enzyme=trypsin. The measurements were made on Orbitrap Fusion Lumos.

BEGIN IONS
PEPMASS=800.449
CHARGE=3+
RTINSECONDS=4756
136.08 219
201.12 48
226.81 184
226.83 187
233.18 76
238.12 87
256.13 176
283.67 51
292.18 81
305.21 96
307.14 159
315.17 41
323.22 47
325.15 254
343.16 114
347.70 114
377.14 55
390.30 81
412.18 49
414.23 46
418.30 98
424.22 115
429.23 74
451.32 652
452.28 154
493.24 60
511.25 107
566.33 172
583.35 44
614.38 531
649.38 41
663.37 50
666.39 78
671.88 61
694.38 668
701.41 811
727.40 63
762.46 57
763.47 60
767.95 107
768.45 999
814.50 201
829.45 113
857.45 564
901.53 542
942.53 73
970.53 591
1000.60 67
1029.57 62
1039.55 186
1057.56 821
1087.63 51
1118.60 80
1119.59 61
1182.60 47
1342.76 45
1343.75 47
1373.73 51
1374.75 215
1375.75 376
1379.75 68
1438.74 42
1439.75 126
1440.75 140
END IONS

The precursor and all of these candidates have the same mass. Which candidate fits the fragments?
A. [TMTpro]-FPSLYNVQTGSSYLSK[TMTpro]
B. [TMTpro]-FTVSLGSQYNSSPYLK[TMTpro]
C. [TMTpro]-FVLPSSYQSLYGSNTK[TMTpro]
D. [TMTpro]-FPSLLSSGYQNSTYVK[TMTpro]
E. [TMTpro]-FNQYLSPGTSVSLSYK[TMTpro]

Answer: E
How many b and y ions match? 5 for A, 2 for B, 2 for C, 4 for D and 15 for E.

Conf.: probable, 90%
Peaks accounted for: 451.32 (y1), 614.38 (y2), 701.41 (y3), 814.50 (y4), 901.53 (y5), 1000.60 (y6), 1087.63 (y7), 1342.76 (y10), 671.88 (y10++), 452.28 (b1), 566.33 (b2), 694.38 (b3), 857.45 (b4), 970.53 (b5), 1057.56 (b6), 663.37 (y10-NH3++), 1039.55 (b6-H2O), 666.39 (a3), 829.45 (a4), 942.53 (a5), 1029.57 (a6), 201.12 (int LS), 238.12 (int PGT-H2O), 256.13 (int PGT), 343.16 (int SPGT), 136.08 (immonium Y), 305.21 (cleaved tag), 1343.75 (y10 13C)